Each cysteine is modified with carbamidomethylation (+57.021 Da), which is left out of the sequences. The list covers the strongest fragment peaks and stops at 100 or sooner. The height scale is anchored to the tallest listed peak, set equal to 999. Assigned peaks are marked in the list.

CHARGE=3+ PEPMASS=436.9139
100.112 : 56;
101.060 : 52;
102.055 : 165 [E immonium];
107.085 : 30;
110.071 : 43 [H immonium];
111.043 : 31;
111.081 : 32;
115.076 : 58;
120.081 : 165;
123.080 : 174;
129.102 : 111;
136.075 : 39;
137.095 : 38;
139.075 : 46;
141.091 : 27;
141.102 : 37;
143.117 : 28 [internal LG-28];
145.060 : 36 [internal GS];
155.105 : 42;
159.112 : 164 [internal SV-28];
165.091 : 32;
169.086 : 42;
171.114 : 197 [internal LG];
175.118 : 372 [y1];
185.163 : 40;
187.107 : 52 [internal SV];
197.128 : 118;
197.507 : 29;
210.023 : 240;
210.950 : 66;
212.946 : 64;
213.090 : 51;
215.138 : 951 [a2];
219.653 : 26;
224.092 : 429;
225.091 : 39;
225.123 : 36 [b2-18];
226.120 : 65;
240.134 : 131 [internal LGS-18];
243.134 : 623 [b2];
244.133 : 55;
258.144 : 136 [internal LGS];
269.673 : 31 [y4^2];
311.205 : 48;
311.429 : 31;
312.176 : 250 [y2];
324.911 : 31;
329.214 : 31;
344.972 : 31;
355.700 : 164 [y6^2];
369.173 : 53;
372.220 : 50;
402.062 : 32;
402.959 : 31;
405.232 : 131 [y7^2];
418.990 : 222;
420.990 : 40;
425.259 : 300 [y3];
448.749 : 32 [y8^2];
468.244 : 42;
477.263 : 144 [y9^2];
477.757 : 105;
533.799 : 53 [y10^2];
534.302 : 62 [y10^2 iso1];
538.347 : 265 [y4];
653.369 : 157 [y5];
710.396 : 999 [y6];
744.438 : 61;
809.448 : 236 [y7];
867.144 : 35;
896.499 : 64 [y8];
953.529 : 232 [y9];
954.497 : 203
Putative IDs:
- LELGSVGDIIHR (99%)
Chemical formula: C57H97N17O18
Mass error: +0.1 ppm
Bonds covered: 10 of 11
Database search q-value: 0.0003
Source protein: ATP-dependent 6-phosphofructokinase (pfkA, O34529)
Measured neutral mass: 1307.720 Da
Residues the ladder does not order: L1-E2

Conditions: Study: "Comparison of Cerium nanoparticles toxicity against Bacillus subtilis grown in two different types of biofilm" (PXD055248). Source organism: Bacillus subtilis. Experimental condition: strain: NCIB3610. The protein sample was treated with trypsin for digestion. Analysis was carried out on Q Exactive.